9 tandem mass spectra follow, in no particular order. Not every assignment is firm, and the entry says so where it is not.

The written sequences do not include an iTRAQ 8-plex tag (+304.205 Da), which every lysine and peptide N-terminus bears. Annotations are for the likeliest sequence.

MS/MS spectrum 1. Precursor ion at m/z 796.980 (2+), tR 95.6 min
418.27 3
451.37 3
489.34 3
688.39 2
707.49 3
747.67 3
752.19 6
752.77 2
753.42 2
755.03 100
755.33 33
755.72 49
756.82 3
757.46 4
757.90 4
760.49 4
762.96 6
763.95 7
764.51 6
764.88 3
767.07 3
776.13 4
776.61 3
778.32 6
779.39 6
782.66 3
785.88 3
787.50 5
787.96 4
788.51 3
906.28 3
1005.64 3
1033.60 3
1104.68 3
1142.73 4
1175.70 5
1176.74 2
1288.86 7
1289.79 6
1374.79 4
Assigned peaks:
418.27	b1
451.37	y1
489.34	b2
707.49	b4
764.51	b5
787.96	precursor-H2O^2+
1005.64	b7
1033.60	y6
1104.68	y7
1142.73	b8
1175.70	y8
1176.74	y8 13C
Best candidate: LAAFGQLHK [90%]
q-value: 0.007; Protein match: Interleukin enhancer-binding factor 3 (Ilf3, Q9JIL3); Residues: 324-332

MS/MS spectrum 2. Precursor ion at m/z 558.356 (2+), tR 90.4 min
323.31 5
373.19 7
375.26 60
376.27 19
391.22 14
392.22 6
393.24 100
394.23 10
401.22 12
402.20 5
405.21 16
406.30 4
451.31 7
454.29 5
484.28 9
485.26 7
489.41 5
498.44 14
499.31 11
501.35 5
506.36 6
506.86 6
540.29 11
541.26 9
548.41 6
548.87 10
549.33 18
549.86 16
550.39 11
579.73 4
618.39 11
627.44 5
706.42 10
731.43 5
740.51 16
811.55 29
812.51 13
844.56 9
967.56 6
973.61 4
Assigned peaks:
376.27	b1
489.41	b2
498.44	y4
549.33	precursor-H2O^2+
618.39	b3
627.44	y5
731.43	b4
740.51	y6
844.56	b5
Best candidate: ALEIIPR [80%]; alternatively something unlisted [20%]

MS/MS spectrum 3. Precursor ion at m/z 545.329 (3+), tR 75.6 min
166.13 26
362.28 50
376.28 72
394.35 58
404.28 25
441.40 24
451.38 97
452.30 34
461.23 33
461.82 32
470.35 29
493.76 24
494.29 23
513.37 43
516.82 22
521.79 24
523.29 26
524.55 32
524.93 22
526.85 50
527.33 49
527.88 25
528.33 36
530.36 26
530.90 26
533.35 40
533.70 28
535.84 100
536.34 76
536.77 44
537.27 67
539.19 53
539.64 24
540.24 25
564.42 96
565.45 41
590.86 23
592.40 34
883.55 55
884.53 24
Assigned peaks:
376.28	a1 or b4^2+
404.28	b1
451.38	y1
452.30	y1 13C
470.35	b6^2+
513.37	a2
523.29	b2-H2O
535.84	b7^2+
539.64	precursor-H2O^3+
564.42	y2
565.45	y2 13C
592.40	b8^2+
883.55	y5
884.53	y5 13C
Best candidate: VHPISTMIK [70%]; alternatively something unlisted [30%]

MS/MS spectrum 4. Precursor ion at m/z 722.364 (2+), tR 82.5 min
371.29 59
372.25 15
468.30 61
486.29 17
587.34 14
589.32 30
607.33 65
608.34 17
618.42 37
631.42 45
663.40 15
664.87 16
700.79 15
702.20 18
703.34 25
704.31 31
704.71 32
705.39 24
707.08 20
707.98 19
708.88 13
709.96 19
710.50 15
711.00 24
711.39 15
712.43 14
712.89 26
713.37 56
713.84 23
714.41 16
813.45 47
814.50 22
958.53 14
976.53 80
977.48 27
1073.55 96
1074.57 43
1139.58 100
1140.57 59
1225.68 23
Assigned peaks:
371.29	y3
372.25	y3 13C
468.30	b1
486.29	y4
631.42	b2
710.50	b3-H2O
711.39	b3-NH3
713.37	precursor-H2O^2+
813.45	y7
814.50	y7 13C
958.53	b5
976.53	y8
977.48	y8 13C
1073.55	b6
1074.57	b6 13C
Best candidate: YYPTEDVPR [55%]; alternatively something unlisted [45%]

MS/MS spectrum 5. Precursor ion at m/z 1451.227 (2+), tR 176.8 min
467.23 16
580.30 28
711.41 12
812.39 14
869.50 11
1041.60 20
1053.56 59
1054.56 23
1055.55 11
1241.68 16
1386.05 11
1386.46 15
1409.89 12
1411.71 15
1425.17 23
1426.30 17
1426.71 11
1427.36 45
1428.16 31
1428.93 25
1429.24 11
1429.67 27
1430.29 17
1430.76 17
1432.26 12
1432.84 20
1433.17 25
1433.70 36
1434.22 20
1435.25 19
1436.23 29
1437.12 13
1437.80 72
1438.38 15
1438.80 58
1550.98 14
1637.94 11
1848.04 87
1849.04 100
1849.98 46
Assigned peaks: none made
Best candidate: no peptide assigned

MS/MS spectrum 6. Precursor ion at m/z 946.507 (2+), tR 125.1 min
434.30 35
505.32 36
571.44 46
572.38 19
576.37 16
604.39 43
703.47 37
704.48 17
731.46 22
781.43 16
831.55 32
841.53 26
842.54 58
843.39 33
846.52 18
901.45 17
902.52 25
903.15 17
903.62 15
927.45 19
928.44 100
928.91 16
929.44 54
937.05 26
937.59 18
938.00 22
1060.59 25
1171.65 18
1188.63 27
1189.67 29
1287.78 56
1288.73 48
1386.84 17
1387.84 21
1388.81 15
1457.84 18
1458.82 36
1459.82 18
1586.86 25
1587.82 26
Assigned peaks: none made
Best candidate: no confident match

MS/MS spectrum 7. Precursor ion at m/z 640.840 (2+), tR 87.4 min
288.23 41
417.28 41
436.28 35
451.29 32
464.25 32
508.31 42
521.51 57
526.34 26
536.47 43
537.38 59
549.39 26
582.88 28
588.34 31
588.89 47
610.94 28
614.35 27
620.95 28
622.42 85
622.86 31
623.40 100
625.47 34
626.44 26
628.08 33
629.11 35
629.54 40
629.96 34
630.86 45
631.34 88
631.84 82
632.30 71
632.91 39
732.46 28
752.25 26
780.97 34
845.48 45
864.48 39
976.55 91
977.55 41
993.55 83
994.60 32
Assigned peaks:
288.23	y2
417.28	y3
436.28	b1
521.51	a2
549.39	b2
631.84	precursor-H2O^2+
732.46	y6
845.48	y7
864.48	b5
993.55	b6
994.60	b6 13C
Best candidate: MLAEDELR [40%]; alternatively something unlisted [60%]

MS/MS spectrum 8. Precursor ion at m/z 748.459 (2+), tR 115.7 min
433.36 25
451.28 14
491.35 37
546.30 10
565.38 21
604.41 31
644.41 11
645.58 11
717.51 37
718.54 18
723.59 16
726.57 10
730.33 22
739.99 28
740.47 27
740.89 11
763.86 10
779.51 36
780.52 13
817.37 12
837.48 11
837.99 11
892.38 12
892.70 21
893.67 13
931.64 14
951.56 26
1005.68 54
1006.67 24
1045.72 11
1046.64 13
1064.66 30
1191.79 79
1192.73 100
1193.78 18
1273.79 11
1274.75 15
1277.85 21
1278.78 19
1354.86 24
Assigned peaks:
433.36	y1-H2O
451.28	y1
491.35	b1
565.38	y2
604.41	b2
717.51	b3
718.54	b3 13C
779.51	y4
780.52	y4 13C
892.70	y5
893.67	y5 13C
931.64	b5
1005.68	y6
1006.67	y6 13C
1045.72	b6
Best candidate: WLITLNK [80%]; alternatively something unlisted [20%]

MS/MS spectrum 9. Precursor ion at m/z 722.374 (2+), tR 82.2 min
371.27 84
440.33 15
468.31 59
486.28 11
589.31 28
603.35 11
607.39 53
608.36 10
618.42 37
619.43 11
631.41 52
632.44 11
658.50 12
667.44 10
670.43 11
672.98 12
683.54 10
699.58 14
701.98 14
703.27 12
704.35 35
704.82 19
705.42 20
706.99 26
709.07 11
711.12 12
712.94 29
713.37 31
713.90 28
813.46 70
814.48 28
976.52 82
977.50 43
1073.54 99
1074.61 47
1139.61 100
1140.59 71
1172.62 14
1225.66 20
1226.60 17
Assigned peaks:
371.27	y3
440.33	a1
468.31	b1
486.28	y4
603.35	a2
631.41	b2
632.44	b2 13C
713.37	precursor-H2O^2+
813.46	y7
814.48	y7 13C
976.52	y8
977.50	y8 13C
1073.54	b6
1074.61	b6 13C
1172.62	b7
Best candidate: YYPTEDVPR [75%]; alternatively something unlisted [25%]

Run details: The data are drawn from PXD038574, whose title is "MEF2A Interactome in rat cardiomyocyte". The sample derives from Rattus norvegicus. Affinity purification of Flag-tagged MEF2A from primary neonatal rat cardiomyocytes was used to define the MEF2A interactome. Recorded for this sample: strain: Sprague Dawley; material: primary neonatal cardiomyocytes; treatment: anti-Flag immunoprecipitation; medium: DMEM/F12 with 10% fetal bovine serum; mixed conditions: 3 Flag-MEF2A transfected and 3 non-transfected control IPs. The proteins underwent trypsin digestion. Fragmentation: CID; instrument: Orbitrap Fusion. MS2 resolution: low (0.5 m/z tolerance).